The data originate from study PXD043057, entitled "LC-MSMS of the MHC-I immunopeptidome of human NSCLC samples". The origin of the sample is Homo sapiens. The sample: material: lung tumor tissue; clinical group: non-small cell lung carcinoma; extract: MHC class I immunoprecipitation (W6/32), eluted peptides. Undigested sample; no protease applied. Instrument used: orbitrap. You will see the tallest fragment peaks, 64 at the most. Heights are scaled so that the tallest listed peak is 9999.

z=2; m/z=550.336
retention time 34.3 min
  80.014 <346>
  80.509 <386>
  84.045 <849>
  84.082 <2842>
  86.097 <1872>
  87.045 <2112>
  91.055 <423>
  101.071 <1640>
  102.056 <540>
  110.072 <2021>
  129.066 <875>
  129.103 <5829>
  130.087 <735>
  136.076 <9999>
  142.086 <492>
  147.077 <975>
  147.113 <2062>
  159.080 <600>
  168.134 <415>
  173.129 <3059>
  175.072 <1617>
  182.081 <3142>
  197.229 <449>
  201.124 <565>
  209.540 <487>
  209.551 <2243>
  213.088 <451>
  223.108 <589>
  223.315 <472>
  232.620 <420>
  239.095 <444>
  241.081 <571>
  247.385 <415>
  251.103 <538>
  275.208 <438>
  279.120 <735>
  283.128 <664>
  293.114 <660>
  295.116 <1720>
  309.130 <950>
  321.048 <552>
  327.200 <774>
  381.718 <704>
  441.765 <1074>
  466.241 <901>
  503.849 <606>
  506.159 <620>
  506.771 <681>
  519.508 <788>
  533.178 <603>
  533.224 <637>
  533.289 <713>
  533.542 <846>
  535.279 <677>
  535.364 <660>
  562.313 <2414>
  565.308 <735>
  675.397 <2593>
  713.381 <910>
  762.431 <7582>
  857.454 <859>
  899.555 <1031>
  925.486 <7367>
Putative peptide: SIQHVFIKK [0.99]
Modified residues: none
Elemental formula: C52H86N14O12
Calculated mass: 1098.6550 Da
Bonds covered: 5 of 8
Species: Homo sapiens
Observed mass: 1098.657 Da
Order taken from the database: S1-I2, Q3-H4, F6-I7
Fragment annotation:
  80.014 <346> = none
  80.509 <386> = none
  84.045 <849> = imm Q-NH3
  84.082 <2842> = imm K-NH3
  86.097 <1872> = imm L/I
  87.045 <2112> = none
  91.055 <423> = none
  101.071 <1640> = imm Q
  102.056 <540> = none
  110.072 <2021> = imm H
  129.066 <875> = none
  129.103 <5829> = y1-H2O
  130.087 <735> = y1-NH3
  136.076 <9999> = none
  142.086 <492> = none
  147.077 <975> = none
  147.113 <2062> = y1
  159.080 <600> = none
  168.134 <415> = none
  173.129 <3059> = a2
  175.072 <1617> = none
  182.081 <3142> = none
  197.229 <449> = none
  201.124 <565> = b2
  209.540 <487> = none
  209.551 <2243> = none
  213.088 <451> = none
  223.108 <589> = none
  223.315 <472> = none
  232.620 <420> = none
  239.095 <444> = none
  241.081 <571> = none
  247.385 <415> = none
  251.103 <538> = none
  275.208 <438> = y2
  279.120 <735> = none
  283.128 <664> = none
  293.114 <660> = none
  295.116 <1720> = none
  309.130 <950> = none
  321.048 <552> = none
  327.200 <774> = none
  381.718 <704> = none
  441.765 <1074> = y7-NH3++
  466.241 <901> = b4
  503.849 <606> = none
  506.159 <620> = none
  506.771 <681> = none
  519.508 <788> = none
  533.178 <603> = none
  533.224 <637> = none
  533.289 <713> = none
  533.542 <846> = none
  535.279 <677> = none
  535.364 <660> = y4
  562.313 <2414> = none
  565.308 <735> = b5
  675.397 <2593> = none
  713.381 <910> = none
  762.431 <7582> = none
  857.454 <859> = none
  899.555 <1031> = y7
  925.486 <7367> = none